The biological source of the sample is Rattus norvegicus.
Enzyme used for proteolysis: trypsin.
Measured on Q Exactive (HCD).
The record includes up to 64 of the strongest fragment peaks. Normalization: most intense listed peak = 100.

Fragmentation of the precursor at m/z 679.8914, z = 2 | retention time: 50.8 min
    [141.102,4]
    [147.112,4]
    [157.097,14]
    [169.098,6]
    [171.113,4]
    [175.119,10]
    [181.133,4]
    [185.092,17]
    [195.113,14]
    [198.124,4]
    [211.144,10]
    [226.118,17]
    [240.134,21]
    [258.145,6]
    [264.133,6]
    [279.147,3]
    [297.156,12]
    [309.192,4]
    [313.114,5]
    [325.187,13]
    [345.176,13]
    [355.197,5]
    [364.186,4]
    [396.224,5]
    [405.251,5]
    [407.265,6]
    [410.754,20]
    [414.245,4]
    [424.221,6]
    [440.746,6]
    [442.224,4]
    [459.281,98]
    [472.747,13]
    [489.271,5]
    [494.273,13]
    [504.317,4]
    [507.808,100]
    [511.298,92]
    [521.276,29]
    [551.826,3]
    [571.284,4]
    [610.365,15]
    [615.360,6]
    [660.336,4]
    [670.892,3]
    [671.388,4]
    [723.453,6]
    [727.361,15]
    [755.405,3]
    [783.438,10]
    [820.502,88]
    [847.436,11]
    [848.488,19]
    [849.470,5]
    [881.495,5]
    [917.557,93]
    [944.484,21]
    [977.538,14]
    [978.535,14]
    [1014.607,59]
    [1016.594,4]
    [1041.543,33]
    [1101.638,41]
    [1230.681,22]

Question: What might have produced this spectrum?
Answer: KESPPPLVPPAAR (0.99)

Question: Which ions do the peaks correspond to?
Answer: {"internal PA-28": 141.102, "internal SP-28": 157.097, "internal PA": 169.098, "y1": 175.119, "internal SP": 185.092, "internal PP": 195.113, "internal PL": 211.144, "b2-18": 240.134, "b2": 258.145, "b3": 345.176, "internal PPPL": 405.251, "internal PPLV": 407.265, "y8^2": 410.754, "y4": 414.245, "b4-18": 424.221, "b4": 442.224, "y9^2": 459.281, "y5-17": 494.273, "internal PPPLV": 504.317, "y10^2": 507.808, "y5": 511.298, "b5-18": 521.276, "y6": 610.365, "precursor-18^2": 670.892, "precursor-18^2+i": 671.388, "y7": 723.453, "y8": 820.502, "b8": 848.488, "y9": 917.557, "y10": 1014.607, "y11": 1101.638, "y12": 1230.681}

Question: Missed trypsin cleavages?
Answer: After K1; 1 in total.

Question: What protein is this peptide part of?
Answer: Methylosome protein WDR77 (Wdr77, Q4QR85), residues 3 to 15.

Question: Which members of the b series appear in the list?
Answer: b2, b3, b4 and b8.

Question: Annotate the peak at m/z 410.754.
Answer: m/z 410.754 = y8^2; the last 8 residues (PLVPPAAR), charge 2+.